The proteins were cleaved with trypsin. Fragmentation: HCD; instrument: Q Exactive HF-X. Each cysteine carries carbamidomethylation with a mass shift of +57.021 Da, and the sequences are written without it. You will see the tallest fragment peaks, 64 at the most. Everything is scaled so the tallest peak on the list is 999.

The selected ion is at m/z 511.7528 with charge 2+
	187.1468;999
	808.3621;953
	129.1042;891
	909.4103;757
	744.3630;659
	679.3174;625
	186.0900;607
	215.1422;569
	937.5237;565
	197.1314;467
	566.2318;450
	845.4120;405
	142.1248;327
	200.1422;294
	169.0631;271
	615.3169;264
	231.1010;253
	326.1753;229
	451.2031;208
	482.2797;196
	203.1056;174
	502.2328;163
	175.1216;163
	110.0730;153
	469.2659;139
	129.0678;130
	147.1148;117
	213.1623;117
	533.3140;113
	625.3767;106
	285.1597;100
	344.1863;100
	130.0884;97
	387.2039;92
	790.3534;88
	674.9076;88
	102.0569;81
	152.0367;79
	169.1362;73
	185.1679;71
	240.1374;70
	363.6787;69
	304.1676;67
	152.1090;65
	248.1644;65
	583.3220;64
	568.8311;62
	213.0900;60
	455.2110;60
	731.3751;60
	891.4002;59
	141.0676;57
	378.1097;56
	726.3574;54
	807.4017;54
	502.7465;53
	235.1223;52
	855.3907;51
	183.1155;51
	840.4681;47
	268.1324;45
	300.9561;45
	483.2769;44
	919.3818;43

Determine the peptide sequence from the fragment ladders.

The precursor ion (m/z 511.7528, charge 2+) has a neutral mass of 1021.491 Da.

Reading from the C-terminal end, the y series starts at water plus a proton (19.018):
y1 175.1216: +156.1038 = R
y2 304.1676: +129.0460 = E
y3 451.2031: +147.0355 = M(+15.99)
y4 566.2318: +115.0287 = D
y5 679.3174: +113.0856 = L/I
y6 808.3621: +129.0447 = E
y7 909.4103: +101.0482 = T
Delta mass, final y ion to intact peptide (MH+): 113.09 = L/I

b series from the N-terminal end, starting value H+ (1.007):
b2 215.1422: +214.1349 = tentatively L/I + T, order unknown
b3 344.1863: +129.0441 = E

The matched peptide is ITEIDM(+15.99)ER, calculated mass 1021.475 Da. These steps cannot tell L from I.

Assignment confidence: firm
Peaks accounted for: 102.0569 = immonium E; 175.1216 = y1; 187.1468 = a2; 197.1314 = b2-H2O; 203.1056 = internal TE-CO; 213.0900 = internal TE-H2O; 215.1422 = b2; 231.1010 = internal TE; 304.1676 = y2; 326.1753 = b3-H2O; 344.1863 = b3; 387.2039 = y3-CH4SO; 451.2031 = y3; 455.2110 = y7++; 502.2328 = y4-CH4SO; 502.7465 = p-H2O++; 566.2318 = y4; 615.3169 = y5-CH4SO; 679.3174 = y5; 744.3630 = y6-CH4SO; 790.3534 = y6-H2O; 808.3621 = y6; 845.4120 = y7-CH4SO; 891.4002 = y7-H2O; 909.4103 = y7
Apparently also in the isolation window: GQVIAKPGSITPHTK (3+), giving 147.1148 = y1; 186.0900 = b2; 248.1644 = y2; 285.1597 = b3; 482.2797 = y4; 840.4681 = y8; 937.5237 = y9